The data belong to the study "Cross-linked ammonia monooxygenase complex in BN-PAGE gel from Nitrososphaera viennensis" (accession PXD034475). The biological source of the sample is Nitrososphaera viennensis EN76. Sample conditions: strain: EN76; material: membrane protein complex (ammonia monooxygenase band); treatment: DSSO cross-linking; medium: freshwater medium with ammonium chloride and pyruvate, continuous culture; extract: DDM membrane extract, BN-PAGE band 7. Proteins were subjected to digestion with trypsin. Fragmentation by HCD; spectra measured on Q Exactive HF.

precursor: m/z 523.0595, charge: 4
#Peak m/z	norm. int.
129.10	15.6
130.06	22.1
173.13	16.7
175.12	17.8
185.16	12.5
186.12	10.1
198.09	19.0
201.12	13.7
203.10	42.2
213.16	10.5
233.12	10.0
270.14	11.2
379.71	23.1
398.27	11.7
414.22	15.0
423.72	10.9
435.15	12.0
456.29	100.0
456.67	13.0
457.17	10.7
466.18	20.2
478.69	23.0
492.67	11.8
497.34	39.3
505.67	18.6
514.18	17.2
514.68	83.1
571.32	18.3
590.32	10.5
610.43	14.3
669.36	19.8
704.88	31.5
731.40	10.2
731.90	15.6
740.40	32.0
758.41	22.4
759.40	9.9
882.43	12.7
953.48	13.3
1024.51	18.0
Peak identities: 175.12 is y1 +R, 456.29 is y4 +PAL, 571.32 is y5 +D, 669.36 is y12²⁺, 704.88 is y13²⁺ +A, 740.40 is y14²⁺ +A, 186.12 is b2 +GK, 398.27 is b4 +VI, 497.34 is b5 +V, 610.43 is b6 +I, 731.40 is y14-H2O²⁺, 731.90 is y14-H2O²⁺ isotope
Candidate sequences:
1. GKVIVIAATNRPNAIDPALR, 0.90
Modified residues: none
Elemental formula: C92H161N29O26
Mass error: -3.8 ppm
Bonds covered: 9 of 19
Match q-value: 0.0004
Protein match: AAA family ATPase, CDC48 subfamily protein (cdc48-6, A0A060HU21)
Organism: Nitrososphaera viennensis
Neutral mass: 2088.209 Da